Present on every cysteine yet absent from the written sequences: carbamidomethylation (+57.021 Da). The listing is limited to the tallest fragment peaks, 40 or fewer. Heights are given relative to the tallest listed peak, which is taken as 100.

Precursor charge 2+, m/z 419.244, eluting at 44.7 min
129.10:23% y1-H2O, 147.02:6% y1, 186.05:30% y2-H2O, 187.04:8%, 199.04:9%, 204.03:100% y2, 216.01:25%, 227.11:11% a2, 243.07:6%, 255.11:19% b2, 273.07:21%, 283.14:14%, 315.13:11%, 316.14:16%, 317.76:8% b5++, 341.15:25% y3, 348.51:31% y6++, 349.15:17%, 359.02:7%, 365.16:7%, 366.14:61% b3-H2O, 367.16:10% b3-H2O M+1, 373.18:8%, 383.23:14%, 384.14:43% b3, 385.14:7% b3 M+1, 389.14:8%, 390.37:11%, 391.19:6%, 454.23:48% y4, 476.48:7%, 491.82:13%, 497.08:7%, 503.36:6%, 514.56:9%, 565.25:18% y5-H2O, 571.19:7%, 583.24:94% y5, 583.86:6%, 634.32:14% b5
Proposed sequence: (fo)-LIEIHGK
Conf.: 85%
Other possibilities: something else (confidence 15%)
Modifications: formylation on the N-terminus; Cleavages seen: 6 of 6; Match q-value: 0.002; Neutral mass: 836.473 Da

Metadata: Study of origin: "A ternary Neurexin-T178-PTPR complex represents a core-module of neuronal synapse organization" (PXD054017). Species listed for the study: Mus musculus and Rattus norvegicus. Sample details: material: brain membrane fraction; treatment: affinity purification with anti-TAFA2; method: Orbitrap Elite, CID top10. enzyme=trypsin. Frag. method: CID. Fragment masses are of low resolution, good to about 0.5 m/z.